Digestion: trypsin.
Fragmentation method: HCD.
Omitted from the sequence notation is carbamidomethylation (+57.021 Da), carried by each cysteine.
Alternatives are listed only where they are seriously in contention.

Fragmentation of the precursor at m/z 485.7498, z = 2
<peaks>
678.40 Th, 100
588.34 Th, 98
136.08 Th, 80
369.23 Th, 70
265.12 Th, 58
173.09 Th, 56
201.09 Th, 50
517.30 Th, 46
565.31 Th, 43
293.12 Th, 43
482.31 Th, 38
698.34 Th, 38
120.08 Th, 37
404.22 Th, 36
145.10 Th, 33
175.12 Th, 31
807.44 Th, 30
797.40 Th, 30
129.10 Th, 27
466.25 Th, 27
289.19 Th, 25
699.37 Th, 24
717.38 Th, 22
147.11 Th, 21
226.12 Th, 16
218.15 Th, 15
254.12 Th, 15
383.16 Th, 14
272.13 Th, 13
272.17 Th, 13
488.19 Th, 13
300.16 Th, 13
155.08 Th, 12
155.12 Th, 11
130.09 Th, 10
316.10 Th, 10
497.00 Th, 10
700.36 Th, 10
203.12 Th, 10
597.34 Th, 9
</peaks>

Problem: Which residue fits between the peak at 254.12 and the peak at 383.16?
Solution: The match is glutamate (E): gap 129.04, residue mass 129.04.

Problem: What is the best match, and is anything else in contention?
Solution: [Gln->pyro-Glu]-QAAEALDAAK
Estimated probability: 99%
Alternative assignments: none in contention

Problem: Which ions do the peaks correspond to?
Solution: 129.10 is y1-H2O | 130.09 is y1-NH3 | 147.11 is y1 | 155.08 is a2 | 218.15 is y2 | 226.12 is a3 | 254.12 is b3 | 272.13 is int. AAE | 289.19 is y3 | 300.16 is int. ALD | 383.16 is b4 | 404.22 is y4 | 517.30 is y5 | 588.34 is y6 | 700.36 is y7-NH3 | 717.38 is y7

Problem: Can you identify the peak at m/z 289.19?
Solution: m/z 289.19 represents y3, namely the last 3 residues (AAK), charge 1+.

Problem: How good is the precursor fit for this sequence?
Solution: With a calculated m/z of 485.7456, the error comes to +8.6 ppm.

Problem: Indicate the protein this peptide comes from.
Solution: Intestinal-type alkaline phosphatase (ALPI, P09923), residues 34 to 43.